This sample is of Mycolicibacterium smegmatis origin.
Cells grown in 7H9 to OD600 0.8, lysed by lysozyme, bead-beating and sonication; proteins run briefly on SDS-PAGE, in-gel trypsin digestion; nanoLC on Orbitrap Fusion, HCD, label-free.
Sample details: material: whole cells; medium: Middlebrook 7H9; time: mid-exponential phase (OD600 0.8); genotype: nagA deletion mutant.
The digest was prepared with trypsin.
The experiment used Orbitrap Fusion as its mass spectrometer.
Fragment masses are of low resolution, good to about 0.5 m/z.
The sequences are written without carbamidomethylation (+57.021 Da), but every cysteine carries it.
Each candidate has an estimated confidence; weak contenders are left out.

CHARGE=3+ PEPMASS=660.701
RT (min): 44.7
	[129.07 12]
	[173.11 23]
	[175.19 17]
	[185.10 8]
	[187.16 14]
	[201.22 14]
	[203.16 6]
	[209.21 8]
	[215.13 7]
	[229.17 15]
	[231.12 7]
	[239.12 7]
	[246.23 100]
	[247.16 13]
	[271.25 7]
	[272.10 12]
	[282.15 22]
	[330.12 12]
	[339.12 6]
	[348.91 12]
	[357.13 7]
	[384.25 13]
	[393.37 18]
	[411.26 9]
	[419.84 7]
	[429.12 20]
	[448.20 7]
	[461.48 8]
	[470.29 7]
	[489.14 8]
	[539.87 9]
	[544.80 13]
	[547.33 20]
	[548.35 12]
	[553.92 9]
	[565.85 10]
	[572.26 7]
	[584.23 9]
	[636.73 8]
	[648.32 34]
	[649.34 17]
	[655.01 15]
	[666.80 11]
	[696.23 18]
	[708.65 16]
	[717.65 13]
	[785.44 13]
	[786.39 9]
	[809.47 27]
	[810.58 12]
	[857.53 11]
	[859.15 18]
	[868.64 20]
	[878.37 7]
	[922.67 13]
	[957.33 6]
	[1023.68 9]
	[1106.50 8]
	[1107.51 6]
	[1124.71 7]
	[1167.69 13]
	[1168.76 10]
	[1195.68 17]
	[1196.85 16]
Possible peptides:
  TEVRPLILTTAHTVSDAR - 0.99
PTMs: none
Elemental formula: C85H146N26O28
Matched intensity: 56%
Backbone bonds with an ion: 13 of 17
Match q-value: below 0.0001
Observed mass: 1979.081 Da
Matched peaks: 246.23 (y(2)), 648.32 (y(6)), 809.47 (b(7)), 429.12 (y(12)^3 or y(8)^2), 547.33 (y(5)), 393.37 (y(7)^2), 859.15 (b(16)-H2O^2), 175.19 (y(1)), 649.34 (y(6) iso1), 1195.68 (b(11)), 708.65 (b(13)-H2O^2), 1196.85 (b(11) iso1), 655.01 (p-H2O^3), 229.17 (y(2)-NH3), 785.44 (y(7)), 922.67 (b(8)), 717.65 (b(13)^2), 330.12 (b(3)), 348.91 (b(6)^2), 666.80 (b(12)^2), 584.23 (y(16)^3), 1023.68 (b(9)), 553.92 (b(10)-H2O^2), 1124.71 (b(10)), 448.20 (y(4)), 470.29 (y(9)-H2O^2), 231.12 (b(2)), 203.16 (a(2)), 957.33 (y(9))